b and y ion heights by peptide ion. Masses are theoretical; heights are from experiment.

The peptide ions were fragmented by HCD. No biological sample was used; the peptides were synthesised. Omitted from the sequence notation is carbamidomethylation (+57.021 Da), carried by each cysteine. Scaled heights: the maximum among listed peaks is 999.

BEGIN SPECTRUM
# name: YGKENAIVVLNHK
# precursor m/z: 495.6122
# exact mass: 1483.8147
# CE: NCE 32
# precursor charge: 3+
m/z       Intensity Ion
=============================
147.113   67        y(1)
221.092   15        b(2)
256.153   39        y(4)^2
284.172   239       y(2)
305.687   88        y(5)^2
332.158   77        b(6)^2
349.187   51        b(3)
355.221   69        y(6)^2
388.701   46        b(7)^2
398.215   245       y(3)
478.230   16        b(4)
511.299   516       y(4)
592.273   58        b(5)
610.367   782       y(5)
661.383   67        y(12)^2
663.310   999       b(6)
709.436   880       y(6)
776.394   369       b(7)
822.520   60        y(7)
875.462   122       b(8)
END SPECTRUM

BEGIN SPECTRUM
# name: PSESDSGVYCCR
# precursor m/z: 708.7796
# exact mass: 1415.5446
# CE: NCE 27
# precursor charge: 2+
m/z       Intensity Ion
=============================
175.119   100       y(1)
185.092   555       b(2)
314.135   374       b(3)
335.150   176       y(2)
401.167   205       b(4)
495.180   279       y(3)
516.194   554       b(5)
603.226   96        b(6)
658.244   999       y(4)
660.247   138       b(7)
660.253   138       y(11)^2
757.312   226       y(5)
759.316   233       b(8)
814.333   587       y(6)
901.365   877       y(7)
1016.392  452       y(8)
1103.424  809       y(9)
1232.467  641       y(10)
1319.499  688       y(11)
END SPECTRUM

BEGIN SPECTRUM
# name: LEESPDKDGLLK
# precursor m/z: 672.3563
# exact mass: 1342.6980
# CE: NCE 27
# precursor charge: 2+
m/z       Intensity Ion
=============================
147.113   409       y(1)
243.134   986       b(2)
260.197   220       y(2)
372.177   303       b(3)
430.302   302       y(4)
443.256   177       y(8)^2
459.209   173       b(4)
486.772   377       y(9)^2
545.329   89        y(5)
551.293   582       y(10)^2
615.814   561       y(11)^2
671.288   45        b(6)
673.424   170       y(6)
788.451   73        y(7)
799.383   46        b(7)
885.504   999       y(8)
914.410   189       b(8)
971.432   93        b(9)
972.536   515       y(9)
1084.516  338       b(10)
1101.579  671       y(10)
1197.600  226       b(11)
1230.621  74        y(11)
END SPECTRUM

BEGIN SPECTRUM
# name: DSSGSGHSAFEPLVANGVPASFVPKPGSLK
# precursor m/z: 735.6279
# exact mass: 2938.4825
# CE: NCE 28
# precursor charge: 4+
m/z       Intensity Ion
=============================
147.113   26        y(1)
203.066   39        b(2)
363.729   35        y(7)^2
467.188   29        b(10)^2
501.303   84        y(5)
531.710   117       b(11)^2
580.236   557       b(12)^2
614.358   999       y(12)^2
626.700   255       y(19)^3
636.778   394       b(13)^2
663.893   66        y(13)^2
686.312   253       b(14)^2
692.403   199       y(14)^2
721.831   73        b(15)^2
726.451   273       y(7)
749.425   216       y(15)^2
784.943   338       y(16)^2
786.301   64        b(9)
807.363   56        b(17)^2
825.519   48        y(8)
834.478   137       y(17)^2
933.370   123       b(10)
939.546   83        y(19)^2
972.588   34        y(9)
1059.620  42        y(10)
1062.412  490       b(11)
1227.710  332       y(12)
1272.549  184       b(13)
1371.618  37        b(14)
END SPECTRUM

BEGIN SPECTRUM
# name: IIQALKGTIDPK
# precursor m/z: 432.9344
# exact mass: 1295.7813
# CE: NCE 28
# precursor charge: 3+
m/z       Intensity Ion
=============================
147.113   70        y(1)
227.175   107       b(2)
244.166   999       y(2)
287.166   1         y(5)^2
355.234   30        b(3)
359.193   8         y(3)
379.724   2         y(7)^2
426.271   28        b(4)
436.266   6         y(8)^2
471.785   24        y(9)^2
472.277   18        y(4)
535.814   111       y(10)^2
539.355   4         b(5)
573.324   6         y(5)
592.356   118       y(11)^2
630.346   47        y(6)
758.441   23        y(7)
825.519   11        b(8)
871.525   17        y(8)
942.562   35        y(9)
END SPECTRUM

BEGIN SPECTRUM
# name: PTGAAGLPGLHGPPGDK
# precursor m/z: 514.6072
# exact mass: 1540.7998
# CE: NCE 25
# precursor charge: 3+
m/z       Intensity Ion
=============================
147.113   65        y(1)
199.108   273       b(2)
256.129   47        b(3)
327.166   86        b(4)
354.177   135       y(7)^2
398.203   72        b(5)
416.214   15        y(4)
455.225   37        b(6)
486.767   86        b(11)^2
487.756   444       y(10)^2
513.267   75        y(5)
515.277   999       b(12)^2
544.298   48        y(11)^2
568.309   74        b(7)
570.288   169       y(6)
572.809   211       y(12)^2
608.328   252       y(13)^2
640.841   15        b(15)^2
643.846   87        y(14)^2
672.357   767       y(15)^2
698.354   77        b(16)^2
707.347   93        y(7)
722.383   61        b(9)
722.881   462       y(16)^2
835.467   28        b(10)
877.453   28        y(9)
974.505   263       y(10)
END SPECTRUM

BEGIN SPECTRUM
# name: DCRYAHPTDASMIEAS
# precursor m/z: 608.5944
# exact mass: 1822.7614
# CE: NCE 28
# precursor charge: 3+
m/z       Intensity Ion
=============================
106.050   350       y(1)
177.087   278       y(2)
306.130   48        y(3)
402.166   26        b(6)^2
558.730   58        b(9)^2
594.249   95        b(10)^2
637.765   516       b(11)^2
703.285   999       b(12)^2
759.827   728       b(13)^2
774.859   58        y(14)^2
803.325   158       b(6)
824.348   901       b(14)^2
859.867   72        b(15)^2
END SPECTRUM